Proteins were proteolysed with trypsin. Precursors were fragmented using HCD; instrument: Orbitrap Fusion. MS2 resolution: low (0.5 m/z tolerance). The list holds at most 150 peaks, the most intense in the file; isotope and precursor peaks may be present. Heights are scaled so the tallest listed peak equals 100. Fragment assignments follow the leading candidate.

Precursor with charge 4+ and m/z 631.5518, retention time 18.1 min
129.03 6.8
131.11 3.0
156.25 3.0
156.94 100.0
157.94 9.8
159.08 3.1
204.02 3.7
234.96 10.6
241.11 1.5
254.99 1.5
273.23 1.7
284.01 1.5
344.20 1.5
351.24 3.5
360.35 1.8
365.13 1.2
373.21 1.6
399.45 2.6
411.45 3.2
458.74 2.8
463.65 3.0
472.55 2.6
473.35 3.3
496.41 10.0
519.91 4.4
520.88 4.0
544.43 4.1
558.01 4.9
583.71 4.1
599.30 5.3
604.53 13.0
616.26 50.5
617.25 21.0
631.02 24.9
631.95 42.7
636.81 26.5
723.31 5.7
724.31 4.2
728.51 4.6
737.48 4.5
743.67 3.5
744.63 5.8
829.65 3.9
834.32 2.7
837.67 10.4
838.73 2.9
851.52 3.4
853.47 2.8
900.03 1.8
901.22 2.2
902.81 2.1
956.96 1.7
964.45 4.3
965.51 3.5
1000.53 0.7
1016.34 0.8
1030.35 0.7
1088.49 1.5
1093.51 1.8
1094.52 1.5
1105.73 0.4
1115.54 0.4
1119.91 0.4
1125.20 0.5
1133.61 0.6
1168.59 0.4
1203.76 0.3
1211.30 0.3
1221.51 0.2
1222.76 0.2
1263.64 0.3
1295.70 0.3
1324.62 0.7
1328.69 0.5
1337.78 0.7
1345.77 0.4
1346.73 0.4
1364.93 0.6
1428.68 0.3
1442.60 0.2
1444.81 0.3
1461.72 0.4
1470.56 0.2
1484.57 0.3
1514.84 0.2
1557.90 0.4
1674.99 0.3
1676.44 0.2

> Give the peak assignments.
204.02 (y(2)); 351.24 (y(3)); 599.30 (b(5)-NH3); 604.53 (y(15)(3+)); 616.26 (b(5)); 617.25 (b(5) isotope); 636.81 (y(16)(3+)); 723.31 (y(6)); 728.51 (y(12)-H2O(2+)); 737.48 (y(12)(2+)); 834.32 (y(7)-NH3); 837.67 (y(14)(2+)); 851.52 (y(7)); 901.22 (b(15)(2+)); 964.45 (y(8))

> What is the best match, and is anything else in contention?
RESQDPHSIHDKELQDQEFGK (99%)

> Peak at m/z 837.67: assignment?
The peak at m/z 837.67 comes from y(14)(2+), that is, the last 14 residues (SIHDKELQDQEFGK), charge 2+.

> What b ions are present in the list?
b5 and b15.